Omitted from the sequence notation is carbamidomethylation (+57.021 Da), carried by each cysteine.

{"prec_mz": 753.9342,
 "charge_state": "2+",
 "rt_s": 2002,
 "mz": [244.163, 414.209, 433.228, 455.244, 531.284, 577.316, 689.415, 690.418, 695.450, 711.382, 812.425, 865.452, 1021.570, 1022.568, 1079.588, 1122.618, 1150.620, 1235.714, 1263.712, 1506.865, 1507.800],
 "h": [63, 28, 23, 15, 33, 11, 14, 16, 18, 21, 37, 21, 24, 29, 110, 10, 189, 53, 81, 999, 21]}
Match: EGARPTVTPLGAIPK
Posterior probability: 0.99
Calculated monoisotopic mass: 1505.8566 Da
Explained intensity: 93%
Bond coverage: 9 of 14
Source protein: TonB-dependent receptor (CCNA_03023, A0A0H3CAJ6)
Position in protein: 262-276
Taxon: Caulobacter vibrioides
Peptide ends: one end was not made by the enzyme
Residues whose order the peaks leave open: G2-R4, P5-V7, P14-K15
Peak assignments:
ion	m/z
y2	244.16
b4	414.21
b9++	455.24
b11-H2O++	531.28
y14++	689.42
y7	695.45
b7	711.38
b8	812.43
b10	1022.57
b11	1079.59
b12	1150.62
a13	1235.71
b13	1263.71
parent	1506.87

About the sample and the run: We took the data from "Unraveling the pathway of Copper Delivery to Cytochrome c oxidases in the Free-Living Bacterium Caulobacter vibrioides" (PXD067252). The sample was obtained from Caulobacter vibrioides NA1000. Sample conditions: strain: NA1000; material: whole cells. The proteins underwent trypsin digestion. Source instrument: timsTOF Pro.